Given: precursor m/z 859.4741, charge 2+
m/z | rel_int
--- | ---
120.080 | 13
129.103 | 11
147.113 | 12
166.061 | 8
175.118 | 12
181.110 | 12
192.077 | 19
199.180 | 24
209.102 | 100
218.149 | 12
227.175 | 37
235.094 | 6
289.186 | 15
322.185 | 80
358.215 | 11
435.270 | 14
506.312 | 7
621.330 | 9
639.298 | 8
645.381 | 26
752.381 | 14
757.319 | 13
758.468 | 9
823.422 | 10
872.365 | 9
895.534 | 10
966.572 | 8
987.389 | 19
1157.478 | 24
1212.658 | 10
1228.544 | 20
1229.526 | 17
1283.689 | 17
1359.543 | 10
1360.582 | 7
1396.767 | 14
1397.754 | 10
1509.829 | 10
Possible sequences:
1. AHLLADMAHISGLVAAK (99%)
Elemental formula: C76H128N22O21S | Matched intensity: 69% | Cleavages seen: 12 of 16 | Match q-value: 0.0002 | Protein: Serine hydroxymethyltransferase (Shmt2, A6HQW0) | Residues: 246-262 | Species: Rattus norvegicus | Measured neutral mass: 1716.934 Da | Order not fixed by the main ion series: A1-H2, S11-V14
Peak assignments:
y(1): 147.113
y(2): 218.149
y(3): 289.186
y(7): 645.381
y(8): 758.468
y(9): 895.534
y(10): 966.572
y(12): 1212.658
y(13): 1283.689
y(14): 1396.767
y(15): 1509.829
b(2): 209.102
b(3): 322.185
b(4): 435.270
b(5): 506.312
b(6): 621.330
b(7): 752.381
b(8): 823.422
y(1)-H2O: 129.103
a(2): 181.110
LL-CO internal: 199.180
LL internal: 227.175

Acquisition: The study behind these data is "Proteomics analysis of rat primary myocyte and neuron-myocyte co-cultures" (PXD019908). The analysed material came from Rattus norvegicus. Experimental condition: material: neonatal cardiomyocyte and sympathetic neuron co-culture cells; treatment: co-culture with sympathetic stellate neurons. Digest: trypsin. What were the spectra measured on? Q Exactive.